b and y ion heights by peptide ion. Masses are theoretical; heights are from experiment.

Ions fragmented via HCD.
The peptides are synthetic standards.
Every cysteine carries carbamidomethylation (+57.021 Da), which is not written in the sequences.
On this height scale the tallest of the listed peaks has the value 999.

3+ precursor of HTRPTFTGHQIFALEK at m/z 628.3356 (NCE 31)
147.113 299 [y1], 239.114 35 [b2], 276.155 187 [y2], 297.161 7 [b5++], 370.696 25 [b6++], 389.239 96 [y3], 395.215 51 [b3], 421.219 45 [b7++]
449.730 54 [b8++], 460.277 111 [y4], 493.277 125 [y8++], 518.260 326 [b9++], 521.788 40 [y9++], 572.311 19 [y10++], 582.289 999 [b10++], 593.315 13 [b5]
607.345 181 [y5], 638.831 481 [b11++], 696.370 8 [y12++], 712.365 402 [b12++], 720.429 198 [y6], 740.384 47 [b6], 744.896 22 [y13++], 747.884 536 [b13++]
804.426 153 [b14++], 822.946 28 [y14++], 841.432 34 [b7], 848.488 188 [y7], 868.947 121 [b15++], 873.470 88 [y15++], 898.453 315 [b8], 985.547 28 [y8]
1035.512 126 [b9], 1042.568 34 [y9], 1143.616 12 [y10], 1163.570 20 [b10], 1276.655 7 [b11]

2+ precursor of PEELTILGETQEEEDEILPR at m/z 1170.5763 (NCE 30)
227.103 135 [b2], 272.172 198 [y2], 356.145 311 [b3], 385.256 306 [y3], 469.229 194 [b4], 570.277 474 [b5], 627.382 219 [y5], 683.361 351 [b6]
742.409 100 [y6], 796.445 223 [b7], 1000.495 120 [y8], 1358.643 309 [y11], 1487.686 212 [y12], 1544.708 999 [y13], 1657.792 636 [y14], 1770.876 167 [y15]

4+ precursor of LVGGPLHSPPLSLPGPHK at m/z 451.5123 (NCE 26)
147.113 30 [y1], 213.160 179 [b2], 268.153 330 [y5++], 270.181 9 [b3], 284.172 16 [y2], 324.695 25 [y6++], 327.203 4 [b4], 348.206 4 [y10+++]
368.211 13 [y7++], 377.217 9 [y11+++], 381.219 55 [b8++], 381.224 55 [y3], 429.745 35 [b9++], 438.246 80 [y4], 473.279 20 [y9++], 478.272 37 [b10++]
492.949 15 [y14+++], 511.956 11 [y15+++], 521.806 72 [y10++], 530.963 183 [y16+++], 534.814 18 [b11++], 535.299 999 [y5], 563.986 51 [y17+++], 565.322 18 [y11++]
578.330 27 [b12++], 633.851 21 [y12++], 634.872 4 [b13++], 648.383 52 [y6], 674.398 4 [b7], 690.393 13 [y13++], 735.415 168 [y7], 738.920 7 [y14++]
761.430 11 [b8], 767.430 5 [y15++], 795.941 33 [y16++], 848.499 31 [y8], 858.483 9 [b9], 945.552 42 [y9], 955.536 4 [b10], 1068.620 3 [b11]
1129.636 3 [y11], 1155.652 14 [b12]

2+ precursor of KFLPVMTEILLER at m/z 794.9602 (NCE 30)
175.119 93 [y1], 276.171 110 [b2], 304.162 18 [y2], 389.255 455 [b3], 417.246 28 [y3], 486.307 11 [b4], 530.330 30 [y4], 585.376 24 [b5]
600.836 186 [y10++], 643.414 41 [y5], 657.378 169 [y11++], 772.456 42 [y6], 817.464 11 [b7], 873.504 108 [y7], 946.507 10 [b8], 1004.544 156 [y8]
1103.613 65 [y9], 1200.666 999 [y10], 1313.750 134 [y11], 1460.818 36 [y12]

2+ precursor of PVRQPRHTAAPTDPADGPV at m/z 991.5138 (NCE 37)
197.128 14 [b2], 215.139 75 [y2], 272.160 14 [y3], 353.230 54 [b3], 387.187 10 [y4], 481.288 20 [b4], 522.297 20 [b9++], 555.277 87 [y6]
557.815 26 [b10++], 656.865 28 [b12++], 714.379 999 [b13++], 734.442 13 [b6], 855.937 183 [b16++], 1427.750 13 [b13]

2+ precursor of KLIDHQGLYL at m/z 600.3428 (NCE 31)
132.102 194 [y1], 242.186 75 [b2], 295.165 925 [y2], 355.270 107 [b3], 368.211 64 [b6++], 396.722 597 [b7++], 453.264 810 [b8++], 470.297 86 [b4]
534.795 357 [b9++], 593.329 72 [y5], 607.356 250 [b5], 730.388 103 [y6], 735.415 141 [b6], 792.436 331 [b7], 845.415 122 [y7], 905.520 999 [b8]
958.499 241 [y8], 1068.584 192 [b9], 1071.583 168 [y9]

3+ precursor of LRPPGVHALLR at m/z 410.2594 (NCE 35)
175.119 324 [y1], 261.163 23 [b5++], 270.192 173 [b2], 288.203 87 [y2], 305.195 627 [y5++], 354.729 11 [y6++], 367.245 38 [b3], 379.227 170 [b7++]
383.240 12 [y7++], 401.287 303 [y3], 414.746 105 [b8++], 431.767 153 [y8++], 471.288 35 [b9++], 472.324 999 [y4], 480.293 157 [y9++], 521.319 413 [b5]
558.343 34 [y10++], 609.383 246 [y5], 620.388 579 [b6], 757.447 12 [b7], 765.473 39 [y7], 862.526 56 [y8]

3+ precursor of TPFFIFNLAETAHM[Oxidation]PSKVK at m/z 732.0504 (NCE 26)
147.113 91 [y1], 199.108 344 [b2], 246.181 87 [y2], 346.176 345 [b3], 374.276 16 [y3], 421.731 78 [y7++], 457.250 25 [y8++], 493.245 314 [b4]
507.774 63 [y9++], 558.361 144 [y5], 572.295 72 [y10++], 606.329 205 [b5], 607.814 99 [y11++], 664.356 68 [y12++], 705.396 157 [y6], 721.377 252 [y13++]
745.377 73 [b13++], 753.397 34 [b6], 794.911 999 [y14++], 818.895 69 [b14++], 842.455 122 [y7], 851.453 978 [y15++], 867.421 77 [b15++], 867.440 77 [b7]
913.492 44 [y8], 924.987 750 [y16++], 974.985 56 [b17++], 980.524 52 [b8], 998.522 623 [y17++], 1014.540 54 [y9], 1024.519 73 [b18++], 1047.048 53 [y18++]
1143.583 58 [y10], 1180.604 22 [b10], 1214.620 43 [y11]

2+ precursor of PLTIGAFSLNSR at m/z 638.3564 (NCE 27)
175.119 18 [y1], 211.144 482 [b2], 262.151 44 [y2], 312.192 531 [b3], 376.194 49 [y3], 425.276 117 [b4], 426.222 4 [y8++], 482.297 35 [b5]
482.764 20 [y9++], 489.278 48 [y4], 533.288 34 [y10++], 553.334 63 [b6], 576.310 172 [y5], 589.830 17 [y11++], 700.403 22 [b7], 723.378 266 [y6]
787.435 9 [b8], 794.416 210 [y7], 851.437 999 [y8], 900.519 7 [b9], 964.521 344 [y9], 1065.569 663 [y10], 1178.653 71 [y11]

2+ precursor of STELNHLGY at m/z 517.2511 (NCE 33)
182.081 565 [y1], 189.087 883 [b2], 239.103 436 [y2], 318.130 197 [b3], 352.187 91 [y3], 431.214 55 [b4], 473.735 38 [y8++], 489.246 574 [y4]
545.257 23 [b5], 603.289 537 [y5], 682.315 180 [b6], 716.373 700 [y6], 795.400 76 [b7], 845.415 999 [y7], 852.421 100 [b8], 946.463 86 [y8]

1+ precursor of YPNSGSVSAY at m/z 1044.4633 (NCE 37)
182.081 376 [y1], 253.118 150 [y2], 261.123 999 [b2], 340.150 60 [y3], 375.166 515 [b3], 462.198 289 [b4], 519.220 219 [b5], 583.272 53 [y6]
606.252 257 [b6], 792.352 26 [b8], 863.389 28 [b9], 881.400 61 [y9]